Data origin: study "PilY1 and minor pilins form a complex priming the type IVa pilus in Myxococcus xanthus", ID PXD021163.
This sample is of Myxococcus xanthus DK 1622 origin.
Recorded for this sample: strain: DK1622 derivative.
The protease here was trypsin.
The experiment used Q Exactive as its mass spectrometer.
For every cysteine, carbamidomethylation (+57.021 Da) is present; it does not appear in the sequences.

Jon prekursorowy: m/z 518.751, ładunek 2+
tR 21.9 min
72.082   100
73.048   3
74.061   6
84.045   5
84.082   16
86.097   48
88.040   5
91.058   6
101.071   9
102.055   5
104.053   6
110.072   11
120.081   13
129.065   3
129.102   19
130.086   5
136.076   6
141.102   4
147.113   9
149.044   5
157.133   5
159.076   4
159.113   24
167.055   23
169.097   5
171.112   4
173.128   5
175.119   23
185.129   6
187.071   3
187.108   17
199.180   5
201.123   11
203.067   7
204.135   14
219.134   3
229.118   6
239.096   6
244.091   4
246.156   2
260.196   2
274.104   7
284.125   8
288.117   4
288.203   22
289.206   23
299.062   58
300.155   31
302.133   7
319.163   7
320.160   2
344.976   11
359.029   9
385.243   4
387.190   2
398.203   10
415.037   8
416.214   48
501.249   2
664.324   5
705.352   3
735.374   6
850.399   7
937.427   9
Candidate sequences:
1. VSDAFTPDGK, probability 99%
Formula: C45H69N11O17 | Calculated monoisotopic mass: 1035.4873 Da | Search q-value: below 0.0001 | Protein match: NADPH-dependent FMN reductase (MXAN_6498, Q1CYA2) | Measured neutral mass: 1035.487 Da
Ion assignments: 72.082 V immonium, 74.061 T immonium, 84.082 K-NH3 immonium, 88.040 D immonium, 120.081 F immonium, 129.102 y1-H2O, 130.086 y1-NH3, 147.113 y1, 159.113 a2, 169.097 b2-H2O, 187.108 b2, 204.135 y2, 274.104 int. SDA, 284.125 b3-H2O, 302.133 b3, 319.163 y3, 320.160 int. AFT, 398.203 y4-H2O, 416.214 y4, 664.324 y6, 735.374 y7, 850.399 y8, 937.427 y9